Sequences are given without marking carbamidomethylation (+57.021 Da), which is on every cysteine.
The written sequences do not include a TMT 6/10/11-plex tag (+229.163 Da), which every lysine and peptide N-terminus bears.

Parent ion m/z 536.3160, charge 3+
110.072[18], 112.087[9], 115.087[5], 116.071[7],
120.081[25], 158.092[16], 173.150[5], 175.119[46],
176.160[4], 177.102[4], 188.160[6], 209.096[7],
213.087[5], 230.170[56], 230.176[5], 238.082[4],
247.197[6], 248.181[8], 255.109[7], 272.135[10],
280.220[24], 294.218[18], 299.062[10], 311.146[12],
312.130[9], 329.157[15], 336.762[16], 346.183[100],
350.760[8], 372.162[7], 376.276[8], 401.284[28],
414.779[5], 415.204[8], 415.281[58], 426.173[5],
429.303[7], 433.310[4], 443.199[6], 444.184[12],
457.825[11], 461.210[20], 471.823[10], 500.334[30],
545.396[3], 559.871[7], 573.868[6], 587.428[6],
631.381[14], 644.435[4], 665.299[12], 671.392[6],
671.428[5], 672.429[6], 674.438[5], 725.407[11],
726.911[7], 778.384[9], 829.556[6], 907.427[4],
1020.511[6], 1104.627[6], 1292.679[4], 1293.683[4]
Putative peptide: KLEIGFN[Deamidated]GNR (prob. 0.99)
Modifications: deamidation on N7 | Chemical formula: C66[13C]8H121N17[15N]2O20 | Calculated mass: 1605.9244 Da | Intensity explained: 62% | Bond coverage: 8 of 9 | Neutral mass: 1605.926 Da | Order not fixed by the main ion series: G8-N9
Fragment annotation: 175.12 = y1, 346.18 = y3, 461.21 = y4, 665.30 = y6, 778.38 = y7, 907.43 = y8, 1020.51 = y9, 587.43 = b1, 294.22 = b1++, 350.76 = b2++, 829.56 = b3, 415.28 = b3++, 471.82 = b4++, 500.33 = b5++, 573.87 = b6++, 631.38 = b7++, 158.09 = y1-NH3, 272.14 = y2-NH3, 329.16 = y3-NH3, 443.20 = y4-H2O, 444.18 = y4-NH3, 112.09 = immonium R-NH3, 120.08 = immonium F, 230.17 = cleaved tag

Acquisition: The sample was obtained from Homo sapiens. The protein sample was treated with trypsin for digestion. Measured on Q Exactive HF (HCD).